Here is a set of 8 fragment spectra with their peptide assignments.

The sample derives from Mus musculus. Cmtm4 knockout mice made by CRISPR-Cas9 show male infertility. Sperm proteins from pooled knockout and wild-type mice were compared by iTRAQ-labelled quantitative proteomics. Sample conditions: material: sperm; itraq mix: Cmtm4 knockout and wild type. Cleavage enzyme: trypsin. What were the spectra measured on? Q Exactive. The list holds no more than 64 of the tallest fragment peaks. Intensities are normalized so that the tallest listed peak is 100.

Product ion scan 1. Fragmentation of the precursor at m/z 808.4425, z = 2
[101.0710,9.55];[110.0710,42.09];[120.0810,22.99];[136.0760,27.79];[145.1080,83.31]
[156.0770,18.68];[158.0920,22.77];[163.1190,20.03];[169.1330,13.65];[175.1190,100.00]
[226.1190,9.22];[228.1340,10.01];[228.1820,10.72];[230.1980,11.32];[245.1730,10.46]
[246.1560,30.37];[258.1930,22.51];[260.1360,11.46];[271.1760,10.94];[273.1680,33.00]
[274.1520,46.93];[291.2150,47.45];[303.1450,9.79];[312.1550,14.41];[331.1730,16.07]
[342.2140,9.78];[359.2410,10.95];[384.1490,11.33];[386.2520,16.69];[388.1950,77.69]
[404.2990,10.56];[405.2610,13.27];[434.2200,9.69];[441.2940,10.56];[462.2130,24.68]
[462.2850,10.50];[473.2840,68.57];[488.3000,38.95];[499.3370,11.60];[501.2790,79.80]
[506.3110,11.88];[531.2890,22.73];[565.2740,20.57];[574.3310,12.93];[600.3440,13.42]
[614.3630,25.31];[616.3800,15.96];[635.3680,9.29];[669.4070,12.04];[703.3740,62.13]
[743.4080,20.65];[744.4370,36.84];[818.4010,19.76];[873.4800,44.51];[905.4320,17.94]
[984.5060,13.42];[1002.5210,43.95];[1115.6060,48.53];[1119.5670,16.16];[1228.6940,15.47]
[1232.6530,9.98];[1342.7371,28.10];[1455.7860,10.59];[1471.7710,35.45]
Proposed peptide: (itraq4)-ENLLEEQGSIALR (99%)
Modifications: an iTRAQ 4-plex tag on the N-terminus
Order not fixed by the main ion series: G8-I10, A11-L12
Ion assignments: 175.12: y1 +R | 359.24: y3 +AL | 616.38: y6 +GSI | 744.44: y7 +Q | 873.48: y8 +E | 1002.52: y9 +E | 1115.61: y10 +L | 1228.69: y11 +L | 1342.74: y12 +N | 274.15: b1 +(itraq4)-E | 388.20: b2 +N | 501.28: b3 +L | 614.36: b4 +L | 743.41: b5 +E | 158.09: y1-NH3 | 271.18: y2-NH3 | 342.21: y3-NH3 | 984.51: y9-H2O | 246.16: a1 | 473.28: a3 | 228.13: NL internal | 101.07: imm(Q) | 145.11: whole tag

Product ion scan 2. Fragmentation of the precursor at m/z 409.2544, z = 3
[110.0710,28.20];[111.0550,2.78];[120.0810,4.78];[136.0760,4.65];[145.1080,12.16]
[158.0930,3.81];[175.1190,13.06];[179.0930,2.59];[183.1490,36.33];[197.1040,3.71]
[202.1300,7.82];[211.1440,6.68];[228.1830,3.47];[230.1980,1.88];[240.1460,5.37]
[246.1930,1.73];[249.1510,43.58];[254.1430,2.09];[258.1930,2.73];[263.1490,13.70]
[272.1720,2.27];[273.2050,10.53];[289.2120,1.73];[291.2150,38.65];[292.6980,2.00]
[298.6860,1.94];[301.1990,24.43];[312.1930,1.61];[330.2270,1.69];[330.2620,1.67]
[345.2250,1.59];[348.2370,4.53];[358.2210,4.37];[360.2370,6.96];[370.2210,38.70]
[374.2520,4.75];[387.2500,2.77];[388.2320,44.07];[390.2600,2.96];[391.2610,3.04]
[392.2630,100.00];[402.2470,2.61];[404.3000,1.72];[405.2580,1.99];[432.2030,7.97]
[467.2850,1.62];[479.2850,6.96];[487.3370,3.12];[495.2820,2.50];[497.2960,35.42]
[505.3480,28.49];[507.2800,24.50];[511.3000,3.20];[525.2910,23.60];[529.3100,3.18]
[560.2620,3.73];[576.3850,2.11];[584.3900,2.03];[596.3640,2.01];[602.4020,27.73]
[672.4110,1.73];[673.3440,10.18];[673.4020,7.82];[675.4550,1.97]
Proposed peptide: (itraq4)-GVSHVPITK(itraq4) (99%)
Modifications: an iTRAQ 4-plex tag on the N-terminus and an iTRAQ 4-plex tag on K9
Order not fixed by the main ion series: none
Ion assignments: 291.22: y1 +K(itraq4) | 392.26: y2 +T | 505.35: y3 +I | 602.40: y4 +P | 202.13: b1 +(itraq4)-G | 301.20: b2 +V | 388.23: b3 +S | 525.29: b4 +H | 263.15: b4(2+) | 374.25: y2-H2O | 487.34: y3-H2O | 584.39: y4-H2O | 292.70: y4-H2O(2+) | 370.22: b3-H2O | 507.28: b4-H2O | 254.14: b4-H2O(2+) | 273.21: a2 | 360.24: a3 | 497.30: a4 | 183.15: PI-CO internal | 211.14: PI internal | 312.19: PIT internal | 110.07: imm(H) | 145.11: whole tag

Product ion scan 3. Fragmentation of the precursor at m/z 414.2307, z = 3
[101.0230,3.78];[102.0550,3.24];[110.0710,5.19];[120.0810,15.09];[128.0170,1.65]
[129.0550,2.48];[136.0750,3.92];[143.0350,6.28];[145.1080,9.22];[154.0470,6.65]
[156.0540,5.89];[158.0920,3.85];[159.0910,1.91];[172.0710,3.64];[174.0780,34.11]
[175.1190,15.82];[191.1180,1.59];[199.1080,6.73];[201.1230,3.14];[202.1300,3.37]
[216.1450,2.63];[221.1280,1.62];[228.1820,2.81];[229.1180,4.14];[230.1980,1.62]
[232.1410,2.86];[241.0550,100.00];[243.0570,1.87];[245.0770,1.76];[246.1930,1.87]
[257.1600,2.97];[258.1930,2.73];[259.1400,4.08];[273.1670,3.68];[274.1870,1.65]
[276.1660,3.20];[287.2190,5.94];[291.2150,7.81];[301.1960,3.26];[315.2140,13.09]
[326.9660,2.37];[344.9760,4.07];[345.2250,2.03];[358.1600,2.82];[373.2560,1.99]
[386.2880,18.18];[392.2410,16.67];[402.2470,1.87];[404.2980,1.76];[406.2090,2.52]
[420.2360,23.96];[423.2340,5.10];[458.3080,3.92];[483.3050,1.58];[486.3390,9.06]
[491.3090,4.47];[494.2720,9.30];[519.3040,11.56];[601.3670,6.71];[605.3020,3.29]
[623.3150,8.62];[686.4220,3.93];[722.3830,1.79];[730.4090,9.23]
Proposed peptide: (itraq4)-AGFVVEAFTR (99%)
Modifications: an iTRAQ 4-plex tag on the N-terminus
Order not fixed by the main ion series: none
Ion assignments: 175.12: y1 +R | 276.17: y2 +T | 423.23: y3 +F | 494.27: y4 +A | 623.32: y5 +E | 722.38: y6 +V | 216.15: b1 +(itraq4)-A | 273.17: b2 +G | 420.24: b3 +F | 519.30: b4 +V | 158.09: y1-NH3 | 259.14: y2-NH3 | 406.21: y3-NH3 | 605.30: y5-H2O | 392.24: a3 | 491.31: a4 | 102.06: imm(E) | 120.08: imm(F) | 145.11: whole tag

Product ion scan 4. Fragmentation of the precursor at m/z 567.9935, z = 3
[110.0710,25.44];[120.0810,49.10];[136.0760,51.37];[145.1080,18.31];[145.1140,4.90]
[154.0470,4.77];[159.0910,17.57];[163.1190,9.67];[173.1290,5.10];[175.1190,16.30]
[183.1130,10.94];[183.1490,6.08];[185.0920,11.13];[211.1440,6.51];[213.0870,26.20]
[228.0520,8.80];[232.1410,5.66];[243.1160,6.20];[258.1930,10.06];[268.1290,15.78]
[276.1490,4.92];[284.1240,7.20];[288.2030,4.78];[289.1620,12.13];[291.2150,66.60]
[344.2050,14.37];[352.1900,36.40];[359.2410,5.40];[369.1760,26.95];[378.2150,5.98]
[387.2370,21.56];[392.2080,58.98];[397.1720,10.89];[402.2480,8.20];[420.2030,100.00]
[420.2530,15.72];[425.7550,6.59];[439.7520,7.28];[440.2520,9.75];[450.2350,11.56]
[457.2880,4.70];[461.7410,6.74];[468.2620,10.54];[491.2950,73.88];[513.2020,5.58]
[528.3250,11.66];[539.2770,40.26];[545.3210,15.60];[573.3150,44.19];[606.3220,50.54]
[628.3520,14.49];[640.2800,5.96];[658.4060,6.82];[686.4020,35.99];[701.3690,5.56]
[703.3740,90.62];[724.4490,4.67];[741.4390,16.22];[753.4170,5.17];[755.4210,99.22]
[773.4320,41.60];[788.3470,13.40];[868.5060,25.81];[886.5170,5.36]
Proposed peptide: (itraq4)-LEWLSLLPDAEK(itraq4) (99%)
Modifications: an iTRAQ 4-plex tag on the N-terminus and an iTRAQ 4-plex tag on K12
Order not fixed by the main ion series: none
Ion assignments: 291.22: y1 +K(itraq4) | 420.25: y2 +E | 491.30: y3 +A | 606.32: y4 +D | 703.37: y5 +P | 352.19: y5(2+) | 258.19: b1 +(itraq4)-L | 387.24: b2 +E | 573.32: b3 +W | 686.40: b4 +L | 773.43: b5 +S | 886.52: b6 +L | 402.25: y2-H2O | 755.42: b5-H2O | 868.51: b6-H2O | 359.24: a2 | 545.32: a3 | 658.41: a4 | 183.15: LP-CO internal | 185.09: PD-CO internal | 211.14: LP internal | 213.09: PD internal | 284.12: PDA internal | 159.09: imm(W) | 145.11: whole tag

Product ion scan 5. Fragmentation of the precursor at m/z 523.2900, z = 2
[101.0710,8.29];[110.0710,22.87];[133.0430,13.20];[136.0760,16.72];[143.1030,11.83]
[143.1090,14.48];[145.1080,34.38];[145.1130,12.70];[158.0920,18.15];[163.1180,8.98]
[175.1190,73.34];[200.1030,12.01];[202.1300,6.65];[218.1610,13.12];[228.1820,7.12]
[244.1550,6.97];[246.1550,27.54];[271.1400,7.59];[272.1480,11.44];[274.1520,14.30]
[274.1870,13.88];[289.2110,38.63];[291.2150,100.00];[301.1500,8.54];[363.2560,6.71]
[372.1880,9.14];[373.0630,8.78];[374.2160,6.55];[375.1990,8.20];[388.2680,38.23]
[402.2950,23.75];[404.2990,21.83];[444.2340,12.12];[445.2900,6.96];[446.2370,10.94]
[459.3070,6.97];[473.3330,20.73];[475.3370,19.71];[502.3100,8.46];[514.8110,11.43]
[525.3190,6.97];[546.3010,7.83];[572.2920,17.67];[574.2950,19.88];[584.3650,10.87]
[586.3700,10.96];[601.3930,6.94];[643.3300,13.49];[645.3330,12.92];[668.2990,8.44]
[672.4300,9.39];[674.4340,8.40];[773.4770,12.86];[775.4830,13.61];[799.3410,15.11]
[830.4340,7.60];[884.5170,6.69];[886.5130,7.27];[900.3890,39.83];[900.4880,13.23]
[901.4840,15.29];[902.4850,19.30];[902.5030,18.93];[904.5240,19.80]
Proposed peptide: (itraq4)-ASATAPEVR (90%)
Modifications: an iTRAQ 4-plex tag on the N-terminus
Order not fixed by the main ion series: S2-A3, T4-A5, P6-E7
Ion assignments: 175.12: y1 +R | 274.19: y2 +V | 830.43: y8 | 374.22: b3 +(itraq4)-ASA | 546.30: b5 +TA | 158.09: y1-NH3 | 145.11: whole tag

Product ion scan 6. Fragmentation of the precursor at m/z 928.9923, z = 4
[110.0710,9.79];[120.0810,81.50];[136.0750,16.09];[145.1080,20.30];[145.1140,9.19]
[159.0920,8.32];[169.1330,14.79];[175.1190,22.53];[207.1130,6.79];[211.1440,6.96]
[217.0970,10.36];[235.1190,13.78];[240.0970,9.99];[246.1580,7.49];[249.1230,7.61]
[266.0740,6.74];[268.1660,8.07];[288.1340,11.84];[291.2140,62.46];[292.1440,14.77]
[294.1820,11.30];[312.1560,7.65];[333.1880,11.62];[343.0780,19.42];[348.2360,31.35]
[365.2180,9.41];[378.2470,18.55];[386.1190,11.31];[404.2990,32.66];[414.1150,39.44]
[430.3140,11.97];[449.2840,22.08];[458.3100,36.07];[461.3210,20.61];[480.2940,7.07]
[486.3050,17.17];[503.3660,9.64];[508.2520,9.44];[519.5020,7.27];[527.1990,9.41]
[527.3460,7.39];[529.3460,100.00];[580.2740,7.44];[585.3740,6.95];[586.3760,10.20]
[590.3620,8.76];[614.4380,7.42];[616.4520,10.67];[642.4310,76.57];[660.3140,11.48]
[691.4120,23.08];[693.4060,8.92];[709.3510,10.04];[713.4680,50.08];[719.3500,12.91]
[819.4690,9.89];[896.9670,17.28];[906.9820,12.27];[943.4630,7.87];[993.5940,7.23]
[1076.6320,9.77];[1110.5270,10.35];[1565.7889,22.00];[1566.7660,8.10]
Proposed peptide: (itraq4)-LSLALAFSFPPVASEQPHSELGNTQQQTELGK(itraq4) (90%)
Modifications: an iTRAQ 4-plex tag on the N-terminus and an iTRAQ 4-plex tag on K32
Order not fixed by the main ion series: L1-L3, F7-Q26
Ion assignments: 291.21: y1 +K(itraq4) | 348.24: y2 +G | 461.32: y3 +L | 590.36: y4 +E | 691.41: y5 +T | 819.47: y6 +Q | 458.31: b3 +(itraq4)-LSL | 529.35: b4 +A | 642.43: b5 +L | 713.47: b6 +A | 1076.63: b9-H2O | 430.31: a3 | 614.44: a5 | 235.12: PH internal | 268.17: PVA internal | 294.18: PPV internal | 365.22: PPVA internal | 110.07: imm(H) | 120.08: imm(F) | 145.11: whole tag

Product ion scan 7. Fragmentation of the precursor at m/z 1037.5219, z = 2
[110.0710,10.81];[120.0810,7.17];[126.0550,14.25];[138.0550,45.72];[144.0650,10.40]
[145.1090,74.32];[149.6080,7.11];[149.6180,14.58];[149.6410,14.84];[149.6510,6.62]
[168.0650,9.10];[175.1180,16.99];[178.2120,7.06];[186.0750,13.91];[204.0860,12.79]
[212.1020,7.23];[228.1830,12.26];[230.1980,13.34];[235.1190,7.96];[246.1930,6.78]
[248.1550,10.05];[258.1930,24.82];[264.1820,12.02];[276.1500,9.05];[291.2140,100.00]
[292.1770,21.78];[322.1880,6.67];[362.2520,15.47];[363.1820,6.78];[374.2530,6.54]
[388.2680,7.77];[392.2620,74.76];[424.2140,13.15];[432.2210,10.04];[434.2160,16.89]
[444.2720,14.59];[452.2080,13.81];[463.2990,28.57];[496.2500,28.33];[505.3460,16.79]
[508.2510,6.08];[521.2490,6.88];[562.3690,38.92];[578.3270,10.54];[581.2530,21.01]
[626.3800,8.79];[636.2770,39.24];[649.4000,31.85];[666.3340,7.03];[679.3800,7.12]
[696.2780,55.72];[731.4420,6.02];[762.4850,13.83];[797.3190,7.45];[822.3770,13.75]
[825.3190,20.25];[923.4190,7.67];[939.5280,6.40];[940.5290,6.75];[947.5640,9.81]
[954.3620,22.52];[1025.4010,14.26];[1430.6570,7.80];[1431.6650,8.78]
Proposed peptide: (itraq4)-MSASDPNSSIFLTDTAK(itraq4) with an M+1 precursor (90%)
Modifications: an iTRAQ 4-plex tag on the N-terminus and an iTRAQ 4-plex tag on K17
Order not fixed by the main ion series: P6-I10, F11-L12
Ion assignments: 291.21: y1 +K(itraq4) | 362.25: y2 +A | 463.30: y3 +T | 578.33: y4 +D | 679.38: y5 +T | 939.53: y7 +FL | 276.15: b1 +(itraq4)-M | 363.18: b2 +S | 434.22: b3 +A | 521.25: b4 +S | 636.28: b5 +D | 248.16: a1 | 120.08: imm(F) | 145.11: whole tag | 940.53: y7 13C

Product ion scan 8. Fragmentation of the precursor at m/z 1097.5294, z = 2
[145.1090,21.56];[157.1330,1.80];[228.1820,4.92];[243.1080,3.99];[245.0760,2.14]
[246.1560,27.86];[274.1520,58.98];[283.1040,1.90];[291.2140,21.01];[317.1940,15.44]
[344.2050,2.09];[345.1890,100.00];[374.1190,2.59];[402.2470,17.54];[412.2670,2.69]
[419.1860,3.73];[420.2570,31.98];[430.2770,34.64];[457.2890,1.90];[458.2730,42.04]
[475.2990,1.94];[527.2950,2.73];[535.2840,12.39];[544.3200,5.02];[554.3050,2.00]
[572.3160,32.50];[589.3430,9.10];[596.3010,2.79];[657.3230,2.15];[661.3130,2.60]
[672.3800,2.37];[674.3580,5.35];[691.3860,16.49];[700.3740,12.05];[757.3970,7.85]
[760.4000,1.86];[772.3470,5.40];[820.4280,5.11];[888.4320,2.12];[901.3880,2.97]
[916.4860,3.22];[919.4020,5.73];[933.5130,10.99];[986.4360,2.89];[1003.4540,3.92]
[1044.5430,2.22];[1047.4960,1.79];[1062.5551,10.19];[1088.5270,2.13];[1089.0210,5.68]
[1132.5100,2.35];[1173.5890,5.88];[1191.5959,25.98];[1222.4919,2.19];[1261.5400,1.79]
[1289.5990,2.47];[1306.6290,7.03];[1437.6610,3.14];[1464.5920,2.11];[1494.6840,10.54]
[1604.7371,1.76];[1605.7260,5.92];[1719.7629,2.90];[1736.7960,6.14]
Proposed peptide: (itraq4)-EAINQGMDEELERDEK(itraq4) (99%)
Modifications: an iTRAQ 4-plex tag on the N-terminus and an iTRAQ 4-plex tag on K16
Order not fixed by the main ion series: none
Ion assignments: 291.21: y1 +K(itraq4) | 420.26: y2 +E | 535.28: y3 +D | 691.39: y4 +R | 820.43: y5 +E | 933.51: y6 +L | 1062.56: y7 +E | 1191.60: y8 +E | 596.30: y8(2+) | 1306.63: y9 +D | 1437.66: y10 +M | 1494.68: y11 +G | 1736.80: y13 +NQ | 274.15: b1 +(itraq4)-E | 345.19: b2 +A | 458.27: b3 +I | 572.32: b4 +N | 700.37: b5 +Q | 757.40: b6 +G | 888.43: b7 +M | 1003.45: b8 +D | 1132.51: b9 +E | 1261.54: b10 +E | 402.25: y2-H2O | 674.36: y4-NH3 | 916.49: y6-NH3 | 1044.54: y7-H2O | 1173.59: y8-H2O | 1289.60: y9-NH3 | 1604.74: y12-H2O | 1605.73: y12-NH3 | 1719.76: y13-NH3 | 554.31: b4-H2O | 986.44: b8-NH3 | 246.16: a1 | 317.19: a2 | 430.28: a3 | 544.32: a4 | 672.38: a5 | 1088.53: precursor-H2O(2+) | 1089.02: precursor-NH3(2+) | 243.11: NQ internal | 245.08: DE internal | 374.12: DEE internal | 145.11: whole tag